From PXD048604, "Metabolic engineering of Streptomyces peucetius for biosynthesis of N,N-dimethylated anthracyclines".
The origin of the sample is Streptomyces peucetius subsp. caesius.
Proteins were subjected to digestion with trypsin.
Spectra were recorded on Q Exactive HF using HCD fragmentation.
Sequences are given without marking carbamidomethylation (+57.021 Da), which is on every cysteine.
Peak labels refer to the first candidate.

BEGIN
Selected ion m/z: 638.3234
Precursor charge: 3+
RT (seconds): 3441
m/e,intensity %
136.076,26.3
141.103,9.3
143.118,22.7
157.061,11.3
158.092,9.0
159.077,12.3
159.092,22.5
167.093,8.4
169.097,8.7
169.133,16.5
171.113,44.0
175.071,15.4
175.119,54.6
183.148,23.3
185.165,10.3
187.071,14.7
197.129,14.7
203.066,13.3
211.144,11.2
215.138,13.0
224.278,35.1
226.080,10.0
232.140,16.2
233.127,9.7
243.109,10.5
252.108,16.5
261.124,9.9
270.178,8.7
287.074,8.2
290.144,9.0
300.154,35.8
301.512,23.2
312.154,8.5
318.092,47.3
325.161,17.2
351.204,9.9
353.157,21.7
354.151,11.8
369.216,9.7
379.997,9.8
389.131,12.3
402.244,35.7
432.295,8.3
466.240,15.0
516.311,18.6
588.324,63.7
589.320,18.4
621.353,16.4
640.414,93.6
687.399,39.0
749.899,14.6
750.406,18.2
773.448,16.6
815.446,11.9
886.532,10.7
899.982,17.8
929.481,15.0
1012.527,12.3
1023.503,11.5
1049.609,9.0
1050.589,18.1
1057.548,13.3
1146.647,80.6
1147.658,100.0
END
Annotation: 175.119 y_1 +R, 232.140 y_2 +G, 402.244 y_4 +GL, 588.324 y_5 +W, 687.399 y_6 +V, 815.446 y_7 +Q, 929.481 y_8 +N, 1057.548 y_9 +Q, 203.066 b_2 +SD, 318.092 b_3 +D, 389.131 b_4 +A, 158.092 y_1-17, 175.071 a_2, 159.092 W immonium
Leading candidate: SDDAPLSAVQNQVWGLGR
Certainty: very strong, 99%
Modifications: none | Chemical formula: C82H129N25O28 | Error: +2.3 ppm | Explained intensity: 27% | Bond coverage: 11 of 17 | Order taken from the database: S1-D2, P5-V9, G15-L16